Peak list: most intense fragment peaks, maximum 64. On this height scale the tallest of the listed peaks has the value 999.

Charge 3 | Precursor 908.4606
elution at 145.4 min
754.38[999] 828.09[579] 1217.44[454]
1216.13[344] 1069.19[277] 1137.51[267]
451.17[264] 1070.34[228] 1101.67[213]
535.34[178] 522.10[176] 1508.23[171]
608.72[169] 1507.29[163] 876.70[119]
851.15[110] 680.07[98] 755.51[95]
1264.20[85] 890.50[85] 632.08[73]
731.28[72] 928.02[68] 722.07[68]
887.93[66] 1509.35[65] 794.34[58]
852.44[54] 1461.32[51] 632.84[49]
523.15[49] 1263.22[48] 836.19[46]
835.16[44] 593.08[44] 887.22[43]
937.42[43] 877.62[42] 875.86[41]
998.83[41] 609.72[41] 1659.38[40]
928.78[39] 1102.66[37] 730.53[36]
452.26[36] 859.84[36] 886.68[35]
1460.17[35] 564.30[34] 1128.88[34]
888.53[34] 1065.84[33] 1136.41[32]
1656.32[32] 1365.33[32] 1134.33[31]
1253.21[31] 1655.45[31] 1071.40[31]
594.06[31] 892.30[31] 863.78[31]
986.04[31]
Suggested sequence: (+304.21)-SALGSDAYFPM(+15.99)PDTVEEAAK(+304.21) [90%]
Modifications: a TMTpro tag on the N-terminus, oxidation on M11 and a TMTpro tag on K20 | Elemental formula: C108[13C]14H189N23[15N]4O40S | Share of listed intensity explained: 62% | Cleavages seen: 10 of 19 | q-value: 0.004 | Neutral mass: 2722.360 Da | Stretches of unproven order: S1-D6, A7-Y8, P10-M11, P12-T14
Assignments: 451.17 is y1 | 452.26 is y1 iso1 | 522.10 is y2 | 523.15 is y2 iso1 | 535.34 is b8 2+ | 593.08 is y3 | 608.72 is b9 2+ | 632.08 is y9 2+ | 722.07 is y4 | 730.53 is b11 2+ | 754.38 is y11 2+ | 828.09 is y12 2+ | 835.16 is b6 | 851.15 is y5 | 887.22 is b14 2+ | 1069.19 is b8 | 1070.34 is b8 iso1 | 1101.67 is b18 2+ | 1216.13 is b9 | 1263.22 is y9 | 1507.29 is y11 | 1508.23 is y11 iso1

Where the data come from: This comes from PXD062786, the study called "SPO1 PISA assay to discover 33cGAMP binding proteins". Sample origin: Bacillus phage SPO1. The sample: material: phage-infected cell lysate; extract: soluble protein after heat treatment (PISA); multiplexed conditions: buffer control, 3′3′-cGAMP 200 µM, 3′3′-cGG 200 µM; heat gradient 48–58 °C. Enzyme used for proteolysis: trypsin. Instrument = Orbitrap Eclipse; fragmentation = CID. Fragment masses are of low resolution, good to about 0.5 m/z.